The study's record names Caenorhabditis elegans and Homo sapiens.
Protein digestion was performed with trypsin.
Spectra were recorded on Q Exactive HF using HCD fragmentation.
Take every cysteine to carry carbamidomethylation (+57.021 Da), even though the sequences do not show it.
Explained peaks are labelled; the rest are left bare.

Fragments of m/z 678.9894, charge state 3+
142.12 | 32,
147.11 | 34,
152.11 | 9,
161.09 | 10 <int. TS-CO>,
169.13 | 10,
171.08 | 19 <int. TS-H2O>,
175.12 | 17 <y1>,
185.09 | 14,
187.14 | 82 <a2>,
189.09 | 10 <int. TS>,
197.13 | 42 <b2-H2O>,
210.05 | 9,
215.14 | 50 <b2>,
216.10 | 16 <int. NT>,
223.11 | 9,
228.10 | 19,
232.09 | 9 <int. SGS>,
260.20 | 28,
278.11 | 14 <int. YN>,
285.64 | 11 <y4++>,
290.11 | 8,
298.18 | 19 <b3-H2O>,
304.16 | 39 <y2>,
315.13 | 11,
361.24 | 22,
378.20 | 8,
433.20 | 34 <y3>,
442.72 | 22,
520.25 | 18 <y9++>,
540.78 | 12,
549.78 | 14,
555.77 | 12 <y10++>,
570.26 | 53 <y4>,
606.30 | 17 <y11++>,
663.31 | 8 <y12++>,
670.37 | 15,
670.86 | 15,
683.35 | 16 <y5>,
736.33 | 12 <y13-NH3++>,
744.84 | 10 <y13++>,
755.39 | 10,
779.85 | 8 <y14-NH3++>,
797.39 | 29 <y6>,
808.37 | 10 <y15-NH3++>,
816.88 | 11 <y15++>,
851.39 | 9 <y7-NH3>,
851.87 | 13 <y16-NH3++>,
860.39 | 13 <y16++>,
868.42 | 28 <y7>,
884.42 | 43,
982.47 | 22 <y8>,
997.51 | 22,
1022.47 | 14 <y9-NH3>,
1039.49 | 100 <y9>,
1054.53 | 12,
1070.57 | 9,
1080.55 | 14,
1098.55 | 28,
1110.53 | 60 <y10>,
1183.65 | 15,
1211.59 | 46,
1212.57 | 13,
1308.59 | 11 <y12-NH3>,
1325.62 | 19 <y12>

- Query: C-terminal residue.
  Arginine (R).

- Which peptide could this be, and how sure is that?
  ITTSGSYNTAGNANLHEER, 0.99
Apparently also in the isolation window: RIENNQELTLK, 2+, precursor 679.38. Ions: 147.11 = y1, 260.20 = y2, 361.24 = y3, 884.42 = b7, 997.51 = b8, 1098.55 = b9